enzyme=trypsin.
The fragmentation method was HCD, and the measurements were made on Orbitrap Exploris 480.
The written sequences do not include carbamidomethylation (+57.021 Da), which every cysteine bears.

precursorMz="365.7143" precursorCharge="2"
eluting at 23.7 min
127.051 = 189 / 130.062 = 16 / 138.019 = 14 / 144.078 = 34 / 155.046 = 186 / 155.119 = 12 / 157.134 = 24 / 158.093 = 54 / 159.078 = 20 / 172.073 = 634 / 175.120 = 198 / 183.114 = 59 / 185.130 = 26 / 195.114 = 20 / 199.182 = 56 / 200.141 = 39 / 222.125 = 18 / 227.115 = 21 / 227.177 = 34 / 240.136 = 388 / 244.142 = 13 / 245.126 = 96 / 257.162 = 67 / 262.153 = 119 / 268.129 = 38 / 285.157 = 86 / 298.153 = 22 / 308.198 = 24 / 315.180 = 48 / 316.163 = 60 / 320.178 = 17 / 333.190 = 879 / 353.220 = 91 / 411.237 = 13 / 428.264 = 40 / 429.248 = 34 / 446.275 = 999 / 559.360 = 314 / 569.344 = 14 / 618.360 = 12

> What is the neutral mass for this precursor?
Using (m/z − 1.00728) × 2, the mass is 729.414 Da.

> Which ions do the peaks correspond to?
y1 +R = 175.120; y2 +S = 262.153; y3 +A = 333.190; y4 +L = 446.275; y5 +I = 559.360; b2 +GN = 172.073; b3 +I = 285.157; y1-NH3 = 158.093; y2-H2O = 244.142; y2-NH3 = 245.126; y3-H2O = 315.180; y3-NH3 = 316.163; y4-H2O = 428.264; y4-NH3 = 429.248; b2-NH3 = 155.046; b3-NH3 = 268.129; a2 = 144.078; a3 = 257.162; internal LA-CO = 157.134; internal AS = 159.078; internal LA = 185.130; internal IL-CO = 199.182; internal IL = 227.177

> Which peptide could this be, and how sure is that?
GNILASR (very strong, 99%)

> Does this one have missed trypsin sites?
There are none.

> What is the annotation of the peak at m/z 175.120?
The peak at m/z 175.120 belongs to y1, i.e. the last residue (R), charge 1+.